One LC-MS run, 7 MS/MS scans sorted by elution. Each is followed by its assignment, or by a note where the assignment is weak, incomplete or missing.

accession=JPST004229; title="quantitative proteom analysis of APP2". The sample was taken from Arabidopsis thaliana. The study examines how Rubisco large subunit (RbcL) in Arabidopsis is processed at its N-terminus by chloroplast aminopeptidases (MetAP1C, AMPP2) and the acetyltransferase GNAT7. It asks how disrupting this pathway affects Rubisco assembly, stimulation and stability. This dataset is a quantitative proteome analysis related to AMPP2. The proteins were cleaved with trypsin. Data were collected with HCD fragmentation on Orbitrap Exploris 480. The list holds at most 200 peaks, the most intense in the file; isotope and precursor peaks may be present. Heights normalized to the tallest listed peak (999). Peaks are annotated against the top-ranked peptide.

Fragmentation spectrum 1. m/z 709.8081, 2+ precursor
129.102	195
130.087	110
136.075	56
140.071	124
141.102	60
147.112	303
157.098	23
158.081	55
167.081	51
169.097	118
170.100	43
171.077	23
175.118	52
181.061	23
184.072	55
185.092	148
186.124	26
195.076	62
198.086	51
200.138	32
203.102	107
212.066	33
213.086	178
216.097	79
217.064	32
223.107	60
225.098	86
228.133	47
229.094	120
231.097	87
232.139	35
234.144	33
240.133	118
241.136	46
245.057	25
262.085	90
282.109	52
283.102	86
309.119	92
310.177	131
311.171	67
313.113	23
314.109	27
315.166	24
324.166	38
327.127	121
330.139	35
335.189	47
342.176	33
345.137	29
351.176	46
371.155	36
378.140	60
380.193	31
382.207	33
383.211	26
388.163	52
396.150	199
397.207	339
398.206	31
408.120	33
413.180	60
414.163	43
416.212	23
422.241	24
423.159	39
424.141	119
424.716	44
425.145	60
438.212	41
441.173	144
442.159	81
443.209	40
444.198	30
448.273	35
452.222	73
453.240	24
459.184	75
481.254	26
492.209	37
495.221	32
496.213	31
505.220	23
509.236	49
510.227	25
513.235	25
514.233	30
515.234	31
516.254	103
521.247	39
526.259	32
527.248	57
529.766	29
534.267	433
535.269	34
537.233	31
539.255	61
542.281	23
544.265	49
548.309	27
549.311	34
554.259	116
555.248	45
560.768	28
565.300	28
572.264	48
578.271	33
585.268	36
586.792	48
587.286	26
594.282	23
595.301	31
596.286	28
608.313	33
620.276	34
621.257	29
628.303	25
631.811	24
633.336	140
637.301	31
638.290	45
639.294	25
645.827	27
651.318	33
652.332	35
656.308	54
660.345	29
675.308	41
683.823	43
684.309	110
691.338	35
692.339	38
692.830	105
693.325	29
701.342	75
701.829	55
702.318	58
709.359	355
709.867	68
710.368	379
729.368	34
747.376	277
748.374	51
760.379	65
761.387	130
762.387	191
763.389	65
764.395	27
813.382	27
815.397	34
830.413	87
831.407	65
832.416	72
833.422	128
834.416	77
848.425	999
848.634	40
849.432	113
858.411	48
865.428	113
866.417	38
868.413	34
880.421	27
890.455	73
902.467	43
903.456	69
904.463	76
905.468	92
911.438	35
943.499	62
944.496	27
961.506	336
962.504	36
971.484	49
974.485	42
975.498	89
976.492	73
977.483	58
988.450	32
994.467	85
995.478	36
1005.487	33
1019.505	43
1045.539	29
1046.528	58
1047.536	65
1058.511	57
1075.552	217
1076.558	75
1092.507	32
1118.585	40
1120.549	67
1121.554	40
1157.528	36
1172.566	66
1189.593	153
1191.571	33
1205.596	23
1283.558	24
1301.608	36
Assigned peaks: y1 147.112 | y2 234.144 | y3 335.189 | y4 448.273 | y8 865.428 | y9 994.467 | y10 1157.528 | b2 262.085 | y1-H2O 129.102 | y1-NH3 130.087 | y7-H2O 760.379 | b2-CH4SO 198.086 | b2-NH3 245.057 | b3-NH3 408.120 | immonium Y 136.075 | y9+i 995.478
Candidate: M(ox)NYESSNELTSK, 0.90
Calculated monoisotopic mass: 1417.6031 Da

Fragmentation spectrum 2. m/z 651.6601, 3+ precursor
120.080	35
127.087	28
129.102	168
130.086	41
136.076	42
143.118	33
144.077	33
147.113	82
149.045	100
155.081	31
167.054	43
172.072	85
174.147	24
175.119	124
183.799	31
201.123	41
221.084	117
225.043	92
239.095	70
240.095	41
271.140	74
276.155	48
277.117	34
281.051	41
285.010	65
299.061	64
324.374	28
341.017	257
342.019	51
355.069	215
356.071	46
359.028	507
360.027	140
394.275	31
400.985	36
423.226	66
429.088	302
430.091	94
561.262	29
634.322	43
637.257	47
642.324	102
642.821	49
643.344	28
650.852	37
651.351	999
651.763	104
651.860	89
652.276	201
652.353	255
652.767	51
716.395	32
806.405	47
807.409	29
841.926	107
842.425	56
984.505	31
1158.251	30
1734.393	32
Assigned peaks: y1 147.113 | y6 716.395 | y7(2+) 423.226 | y11(2+) 642.324 | y14(2+) 806.405 | y15(2+) 841.926 | b2 172.072 | b3 271.140 | y1-H2O 129.102 | y1-NH3 130.086 | a2 144.077 | y11(2+)+i 642.821 | y15(2+)+i 842.425
Candidate: NGVASQLSVDHEPSKEQK, 0.90
Calculated monoisotopic mass: 1951.9599 Da

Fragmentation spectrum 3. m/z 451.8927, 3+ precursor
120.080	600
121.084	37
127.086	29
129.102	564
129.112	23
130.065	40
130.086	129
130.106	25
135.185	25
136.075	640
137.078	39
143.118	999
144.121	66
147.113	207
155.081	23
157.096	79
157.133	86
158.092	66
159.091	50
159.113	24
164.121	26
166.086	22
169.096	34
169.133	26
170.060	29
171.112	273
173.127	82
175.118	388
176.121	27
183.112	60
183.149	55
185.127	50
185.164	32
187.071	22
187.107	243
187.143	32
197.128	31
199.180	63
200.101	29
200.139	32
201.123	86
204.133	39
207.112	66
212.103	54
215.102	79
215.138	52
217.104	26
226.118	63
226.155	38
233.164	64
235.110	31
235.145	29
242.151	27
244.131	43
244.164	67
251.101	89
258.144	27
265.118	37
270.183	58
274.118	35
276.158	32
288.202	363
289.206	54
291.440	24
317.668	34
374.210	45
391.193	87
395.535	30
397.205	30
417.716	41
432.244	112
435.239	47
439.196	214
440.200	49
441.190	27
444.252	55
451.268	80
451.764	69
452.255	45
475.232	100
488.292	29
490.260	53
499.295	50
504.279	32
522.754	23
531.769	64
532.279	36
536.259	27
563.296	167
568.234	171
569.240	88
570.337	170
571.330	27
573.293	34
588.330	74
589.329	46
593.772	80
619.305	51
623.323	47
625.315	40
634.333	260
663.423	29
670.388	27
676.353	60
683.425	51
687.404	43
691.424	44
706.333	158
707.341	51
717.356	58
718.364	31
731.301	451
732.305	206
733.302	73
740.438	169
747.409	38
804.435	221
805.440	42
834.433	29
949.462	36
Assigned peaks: y1 175.118 | y3 391.193 | y4 490.260 | y5 619.305 | y6 706.333 | y7 834.433 | y7(2+) 417.716 | y8 949.462 | y8(2+) 475.232 | y9(2+) 531.769 | y1-NH3 158.092 | b3-H2O 274.118 | b7-H2O 717.356 | immonium F 120.080 | immonium R 129.112 | immonium F+i 121.084 | y1+i 176.121 | y6+i 707.341 | b7-H2O+i 718.364
Candidate: GSFLDKSEVTDR, 0.99
Calculated monoisotopic mass: 1352.6572 Da
Looks chimeric with: VGLAQM(ox)LR/2 at m/z 452.26, with b2 157.096 | b3 270.183 | y2 288.202 | y3 435.239 | y4 563.296 | y5 634.333 | y7 804.435

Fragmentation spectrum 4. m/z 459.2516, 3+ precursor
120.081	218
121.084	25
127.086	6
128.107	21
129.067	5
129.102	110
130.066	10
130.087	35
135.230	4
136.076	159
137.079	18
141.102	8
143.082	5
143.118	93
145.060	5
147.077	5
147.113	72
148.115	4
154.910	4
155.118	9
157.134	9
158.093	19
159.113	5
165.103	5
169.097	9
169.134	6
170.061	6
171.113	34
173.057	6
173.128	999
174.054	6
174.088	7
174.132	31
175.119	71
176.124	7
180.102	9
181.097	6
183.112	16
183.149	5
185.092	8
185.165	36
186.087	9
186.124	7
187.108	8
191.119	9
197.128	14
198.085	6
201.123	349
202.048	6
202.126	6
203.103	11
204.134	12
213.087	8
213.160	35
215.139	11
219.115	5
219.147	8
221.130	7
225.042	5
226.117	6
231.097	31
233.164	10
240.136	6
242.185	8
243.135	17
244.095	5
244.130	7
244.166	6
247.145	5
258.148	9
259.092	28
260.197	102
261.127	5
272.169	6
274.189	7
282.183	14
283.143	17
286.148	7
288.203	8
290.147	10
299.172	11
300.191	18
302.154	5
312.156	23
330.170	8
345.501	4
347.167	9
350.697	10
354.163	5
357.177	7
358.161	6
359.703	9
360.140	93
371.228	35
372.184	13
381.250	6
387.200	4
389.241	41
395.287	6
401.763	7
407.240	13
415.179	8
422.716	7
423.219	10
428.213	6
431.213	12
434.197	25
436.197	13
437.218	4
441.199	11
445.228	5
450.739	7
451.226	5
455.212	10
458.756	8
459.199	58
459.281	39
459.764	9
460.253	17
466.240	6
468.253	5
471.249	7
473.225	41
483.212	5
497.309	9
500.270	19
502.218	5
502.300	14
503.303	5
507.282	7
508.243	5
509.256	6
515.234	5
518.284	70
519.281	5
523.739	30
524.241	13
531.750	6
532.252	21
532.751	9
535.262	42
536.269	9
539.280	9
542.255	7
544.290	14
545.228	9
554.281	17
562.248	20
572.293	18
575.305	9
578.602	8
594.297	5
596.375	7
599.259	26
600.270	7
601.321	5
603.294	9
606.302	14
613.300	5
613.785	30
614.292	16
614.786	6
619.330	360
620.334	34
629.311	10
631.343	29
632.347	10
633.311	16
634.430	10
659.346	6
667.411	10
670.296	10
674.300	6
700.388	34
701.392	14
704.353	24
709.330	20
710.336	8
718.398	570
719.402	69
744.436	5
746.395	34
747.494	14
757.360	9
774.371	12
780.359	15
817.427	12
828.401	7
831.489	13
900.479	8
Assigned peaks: y1 175.119 | y2 290.147 | y3 347.167 | y3(2+) 174.088 | y4 434.197 | y5 562.248 | y6 709.330 | y7 780.359 | b5 497.309 | b6 596.375 | b7 667.411 | b12(2+) 601.321 | y1-NH3 158.093 | y5-NH3 545.228 | y8-H2O(2+) 431.213 | y11-NH3(2+) 572.293 | immonium F 120.081 | immonium F+i 121.084 | y1+i 176.124 | y6+i 710.336
Candidate: KSPALVAFQSGDR, 0.60 / ETKEKLEEELK, 0.15
Another sequence also explains some of the peaks.

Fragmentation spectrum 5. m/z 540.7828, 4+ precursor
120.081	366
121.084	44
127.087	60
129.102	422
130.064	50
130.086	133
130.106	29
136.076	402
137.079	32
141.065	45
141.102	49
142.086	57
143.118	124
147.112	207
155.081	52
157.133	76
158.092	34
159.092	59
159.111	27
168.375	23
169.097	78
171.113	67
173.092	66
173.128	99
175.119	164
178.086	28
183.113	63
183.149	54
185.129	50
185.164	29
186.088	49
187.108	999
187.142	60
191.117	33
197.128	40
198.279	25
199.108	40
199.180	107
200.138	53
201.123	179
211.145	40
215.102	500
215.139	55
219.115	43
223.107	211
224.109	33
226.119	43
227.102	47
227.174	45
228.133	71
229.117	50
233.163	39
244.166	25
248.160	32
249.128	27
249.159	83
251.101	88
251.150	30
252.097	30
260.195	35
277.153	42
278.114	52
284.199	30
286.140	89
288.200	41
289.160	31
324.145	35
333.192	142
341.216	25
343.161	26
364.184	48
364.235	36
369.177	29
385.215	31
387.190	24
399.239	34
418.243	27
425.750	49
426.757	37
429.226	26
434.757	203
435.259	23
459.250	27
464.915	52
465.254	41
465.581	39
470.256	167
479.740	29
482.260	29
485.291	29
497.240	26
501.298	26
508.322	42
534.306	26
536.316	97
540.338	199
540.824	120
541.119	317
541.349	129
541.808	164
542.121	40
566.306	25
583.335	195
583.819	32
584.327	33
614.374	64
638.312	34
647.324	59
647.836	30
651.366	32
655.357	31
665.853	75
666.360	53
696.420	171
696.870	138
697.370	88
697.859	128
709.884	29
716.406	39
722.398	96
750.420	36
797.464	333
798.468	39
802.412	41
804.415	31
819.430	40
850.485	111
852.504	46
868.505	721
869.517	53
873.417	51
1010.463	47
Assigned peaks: y1 147.112 | y2 248.160 | y3 385.215 | y5(2+) 286.140 | y6(2+) 343.161 | y6(3+) 229.117 | y8 873.417 | y9 1010.463 | y12(2+) 647.324 | b2 251.101 | b3 364.184 | b17(3+) 638.312 | y1-H2O 129.102 | y1-NH3 130.086 | y4-NH3 497.240 | b4-H2O 459.250 | a2 223.107 | immonium Y 136.076 | y1-H2O+i 130.106 | immonium Y+i 137.079 | a2+i 224.109
Candidate: SYILYNIGLIHTSNGEHTK, 0.99
Calculated monoisotopic mass: 2159.1011 Da; Source protein: Photosystem I assembly protein Ycf3 (ycf3, P61843)

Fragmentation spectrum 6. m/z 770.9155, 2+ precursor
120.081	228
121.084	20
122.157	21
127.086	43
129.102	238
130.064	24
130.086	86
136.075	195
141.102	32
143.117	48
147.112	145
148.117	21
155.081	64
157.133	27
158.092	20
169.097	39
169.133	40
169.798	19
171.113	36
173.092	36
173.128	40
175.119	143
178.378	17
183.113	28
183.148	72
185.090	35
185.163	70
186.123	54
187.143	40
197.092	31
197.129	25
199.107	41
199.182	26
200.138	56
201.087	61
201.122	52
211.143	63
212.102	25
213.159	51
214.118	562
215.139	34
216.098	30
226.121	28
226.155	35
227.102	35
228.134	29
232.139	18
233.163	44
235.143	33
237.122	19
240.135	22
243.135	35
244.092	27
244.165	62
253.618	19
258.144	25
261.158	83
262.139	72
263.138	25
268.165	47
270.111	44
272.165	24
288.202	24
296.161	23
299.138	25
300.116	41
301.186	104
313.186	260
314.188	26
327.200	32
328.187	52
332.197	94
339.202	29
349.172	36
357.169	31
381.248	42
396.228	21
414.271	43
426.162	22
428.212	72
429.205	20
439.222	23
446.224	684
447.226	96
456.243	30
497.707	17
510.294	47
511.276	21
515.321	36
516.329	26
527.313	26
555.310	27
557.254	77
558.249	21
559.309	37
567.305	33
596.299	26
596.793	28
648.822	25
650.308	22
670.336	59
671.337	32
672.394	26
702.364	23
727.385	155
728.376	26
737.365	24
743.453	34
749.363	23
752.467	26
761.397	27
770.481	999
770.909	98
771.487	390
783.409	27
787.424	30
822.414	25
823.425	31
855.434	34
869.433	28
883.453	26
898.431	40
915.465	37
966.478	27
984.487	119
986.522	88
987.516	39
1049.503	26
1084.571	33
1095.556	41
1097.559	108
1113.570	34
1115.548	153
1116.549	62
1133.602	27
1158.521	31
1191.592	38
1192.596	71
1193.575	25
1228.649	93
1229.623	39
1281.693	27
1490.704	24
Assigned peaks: y1 147.112 | y2 262.139 | y3 349.172 | y4 446.224 | y5 559.309 | y6 672.394 | y7 787.424 | y8 915.465 | y9 986.522 | y10 1115.548 | y11 1228.649 | b2 214.118 | b3 313.186 | b5 555.310 | b8 869.433 | y1-H2O 129.102 | y1-NH3 130.086 | y4-H2O 428.212 | y10-H2O 1097.559 | b2-NH3 197.092 | b3-NH3 296.161 | a2 186.123 | p(2+) 770.909 | PSD internal 300.116 | NVI internal 327.200 | NVIE internal 456.243 | y1+i 148.117 | b3+i 314.188 | y4+i 447.226 | y10+i 1116.549
Candidate: VNVIEAQDLIPSDK, 0.99
Calculated monoisotopic mass: 1539.8144 Da

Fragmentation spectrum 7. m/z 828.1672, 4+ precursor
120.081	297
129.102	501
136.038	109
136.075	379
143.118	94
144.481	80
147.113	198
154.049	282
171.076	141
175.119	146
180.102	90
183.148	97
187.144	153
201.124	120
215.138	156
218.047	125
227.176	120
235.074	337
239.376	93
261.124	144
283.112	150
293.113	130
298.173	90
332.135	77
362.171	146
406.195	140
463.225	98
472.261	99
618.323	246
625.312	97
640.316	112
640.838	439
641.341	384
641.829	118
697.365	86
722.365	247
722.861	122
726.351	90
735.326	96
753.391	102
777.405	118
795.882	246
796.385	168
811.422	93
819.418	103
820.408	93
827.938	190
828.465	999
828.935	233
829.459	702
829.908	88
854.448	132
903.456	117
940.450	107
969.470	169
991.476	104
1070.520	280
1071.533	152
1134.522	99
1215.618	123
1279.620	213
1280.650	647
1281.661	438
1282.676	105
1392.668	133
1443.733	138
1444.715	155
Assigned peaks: y1 147.113 | y6 618.323 | y8 854.448 | y9 969.470 | y10 1070.520 | y12 1280.650 | y12(2+) 640.838 | y13 1443.733 | y13(2+) 722.365 | y14(2+) 795.882 | b2 235.074 | b12 1392.668 | y1-H2O 129.102 | b2-CH4SO 171.076 | IT-CO internal 187.144 | IT internal 215.138 | LL internal 227.176 | LM(ox) internal 261.124 | YE internal 293.113 | TLM(ox) internal 362.171 | YEL internal 406.195 | immonium Y 136.075 | y12(2+)+i 641.341 | y13(2+)+i 722.861 | y14(2+)+i 796.385 | y12+i 1281.661
Candidate: SM(ox)YELLKPDGELITLM(ox)YPITDHVGGPPYK, 0.90
Calculated monoisotopic mass: 3308.6349 Da; Source protein: Thiocyanate methyltransferase 1 (HOL1, Q0WP12)